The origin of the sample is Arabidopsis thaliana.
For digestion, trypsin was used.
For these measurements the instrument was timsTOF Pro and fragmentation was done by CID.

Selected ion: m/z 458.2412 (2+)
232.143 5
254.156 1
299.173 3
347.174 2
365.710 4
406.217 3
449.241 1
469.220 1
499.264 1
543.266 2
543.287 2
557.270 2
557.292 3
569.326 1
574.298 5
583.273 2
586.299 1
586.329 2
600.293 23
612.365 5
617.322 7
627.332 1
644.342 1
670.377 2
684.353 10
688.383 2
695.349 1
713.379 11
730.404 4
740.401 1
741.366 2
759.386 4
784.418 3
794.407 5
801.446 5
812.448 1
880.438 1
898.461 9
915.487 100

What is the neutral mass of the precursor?
Using (m/z − 1.00728) × 2, the mass is 914.468 Da.

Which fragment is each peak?
y2 = 232.143; b3 = 299.173; y3 = 347.174; y7(2+) = 365.710; prec-H2O(2+) = 449.241; y5-NH3 = 543.266; b6 = 569.326; y6-NH3 = 600.293; y6 = 617.322; b7 = 684.353; y7-NH3 = 713.379; y7 = 730.404; b8 = 741.366; y8-NH3 = 784.418; y8 = 801.446; prec = 915.487

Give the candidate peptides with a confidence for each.
NAIGGRDGR
Probability: 0.99
Close rivals: none found

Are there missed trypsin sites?
1 missed, following R6.

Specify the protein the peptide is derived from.
Probable pectate lyase 8 (At3g07010, Q9M8Z8), residues 97 to 105; number of other genes with the same peptide: 16.